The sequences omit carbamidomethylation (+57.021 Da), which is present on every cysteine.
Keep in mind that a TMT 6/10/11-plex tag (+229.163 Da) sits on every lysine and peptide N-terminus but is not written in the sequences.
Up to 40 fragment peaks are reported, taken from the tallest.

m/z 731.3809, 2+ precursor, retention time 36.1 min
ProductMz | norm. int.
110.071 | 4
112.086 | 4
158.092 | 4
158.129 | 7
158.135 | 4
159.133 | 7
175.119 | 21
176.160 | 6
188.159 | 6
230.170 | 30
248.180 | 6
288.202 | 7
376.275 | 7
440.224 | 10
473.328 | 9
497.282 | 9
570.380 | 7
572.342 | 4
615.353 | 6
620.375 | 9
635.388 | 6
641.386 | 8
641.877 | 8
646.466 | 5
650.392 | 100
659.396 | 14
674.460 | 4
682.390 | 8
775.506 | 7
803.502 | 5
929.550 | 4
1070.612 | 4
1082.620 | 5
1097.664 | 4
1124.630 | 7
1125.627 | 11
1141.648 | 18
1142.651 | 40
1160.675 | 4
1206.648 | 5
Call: SKEGS[Phospho]M[Oxidation]LR (almost certain, 99%)
Formula: C52[13C]8H107N14[15N]2O21PS
Calculated monoisotopic mass: 1460.7464 Da
Mass error: +0.6 ppm
Bond coverage: 4 of 7
Protein's organism: Homo sapiens
Measured neutral mass: 1460.747 Da
Stretches of unproven order: S1-K2, G4-M6
Peak identities:
mz,ion
175.119,y1 +R
288.202,y2 +L
674.460,b2 +SK
803.502,b3 +E
158.092,y1-NH3
929.550,b5-H3PO4
646.466,a2
775.506,a3
682.390,p-H3PO4 2+
112.086,immonium R-NH3
230.170,tag ion

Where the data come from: The sample was obtained from Homo sapiens. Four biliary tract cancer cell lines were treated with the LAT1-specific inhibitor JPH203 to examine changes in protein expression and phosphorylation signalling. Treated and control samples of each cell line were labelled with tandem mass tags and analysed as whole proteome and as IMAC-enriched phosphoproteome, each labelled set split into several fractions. Sample details: strain: KKU-100; material: biliary tract cancer cells; extract: IMAC phosphopeptide enrichment. Peptides were produced with trypsin as the protease. These spectra were measured on Q Exactive.